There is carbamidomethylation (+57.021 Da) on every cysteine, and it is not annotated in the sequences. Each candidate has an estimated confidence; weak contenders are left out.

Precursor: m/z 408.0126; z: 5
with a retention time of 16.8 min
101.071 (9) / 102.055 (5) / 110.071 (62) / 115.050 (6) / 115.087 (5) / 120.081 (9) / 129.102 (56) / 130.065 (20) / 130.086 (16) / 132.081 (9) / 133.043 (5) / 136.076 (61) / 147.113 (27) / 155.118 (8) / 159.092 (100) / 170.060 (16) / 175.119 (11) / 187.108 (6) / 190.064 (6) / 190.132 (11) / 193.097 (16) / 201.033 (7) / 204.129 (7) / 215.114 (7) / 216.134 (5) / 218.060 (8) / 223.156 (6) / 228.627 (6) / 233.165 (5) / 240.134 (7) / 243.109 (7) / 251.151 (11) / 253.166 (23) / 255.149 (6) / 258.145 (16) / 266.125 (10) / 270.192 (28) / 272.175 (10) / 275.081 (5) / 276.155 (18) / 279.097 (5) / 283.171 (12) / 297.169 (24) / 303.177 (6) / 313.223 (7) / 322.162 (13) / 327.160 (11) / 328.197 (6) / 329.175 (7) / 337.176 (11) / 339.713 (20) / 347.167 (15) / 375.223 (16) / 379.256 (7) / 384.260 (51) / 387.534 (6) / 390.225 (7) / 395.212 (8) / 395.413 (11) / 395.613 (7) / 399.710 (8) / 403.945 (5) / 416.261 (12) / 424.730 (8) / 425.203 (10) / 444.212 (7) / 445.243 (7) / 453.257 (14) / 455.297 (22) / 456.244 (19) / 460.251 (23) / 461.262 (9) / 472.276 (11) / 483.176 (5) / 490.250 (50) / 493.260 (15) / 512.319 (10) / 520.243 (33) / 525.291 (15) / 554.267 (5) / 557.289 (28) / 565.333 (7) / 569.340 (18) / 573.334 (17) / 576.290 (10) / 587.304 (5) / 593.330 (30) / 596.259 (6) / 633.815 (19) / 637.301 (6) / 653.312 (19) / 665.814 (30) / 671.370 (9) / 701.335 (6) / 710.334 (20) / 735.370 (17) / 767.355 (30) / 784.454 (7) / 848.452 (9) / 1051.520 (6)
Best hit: IRHWIGCGAHLSKPM(ox)EK [very high]
Mods: oxidation on M15; Monoisotopic mass: 2035.0244 Da; Intensity explained: 49%; Order taken from the database: I1-R2, G8-A9, S12-K13, P14-M15
Ions assigned: 102.055: Imm-E, 110.071: Imm-H, 129.102: y1-H2O, 130.086: y1-NH3, 133.043: Imm-C(cam), 147.113: y1, 159.092: Imm-W, 204.129: b3++, 253.166: b2-NH3, 255.149: b6+++, 258.145: y2-H2O, 266.125: int GAH, 270.192: b2, 275.081: int GCG, 276.155: y2, 297.169: b4++, 329.175: y8+++, 379.256: a3, 390.225: b3-NH3, 395.212: parent-CH4SO^5, 395.413: parent-CH4SO^5 13C, 395.613: parent-CH4SO^5 13C2, 424.730: y7++, 425.203: y11+++, 444.212: y12+++, 456.244: y4-CH4SO, 461.262: y8-CH4SO++, 493.260: y8++, 520.243: y4, 525.291: y10-CH4SO++, 557.289: y10++, 565.333: a4, 593.330: b4, 633.815: y12-CH4SO++, 637.301: y11++, 665.814: y12++, 671.370: y6-CH4SO, 735.370: y6, 784.454: y7-CH4SO, 848.452: y7, 1051.520: b9
Apparently also in the isolation window: KALAAGGYDVEK, charge 3, m/z 407.89; its peaks: 313.223: b3, 375.223: y3, 384.260: b4, 455.297: b5, 490.250: y4, 512.319: b6, 569.340: b7, 653.312: y5, 710.334: y6, 767.355: y7

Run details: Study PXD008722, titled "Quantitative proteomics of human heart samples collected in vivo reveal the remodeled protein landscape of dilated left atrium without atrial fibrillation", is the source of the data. Species sampled: Homo sapiens. Experimental condition: material: right atrium biopsy; clinical group: mitral valve regurgitation; fraction: 6. The digestion used trypsin. MS instrument: Q Exactive | fragmentation: HCD.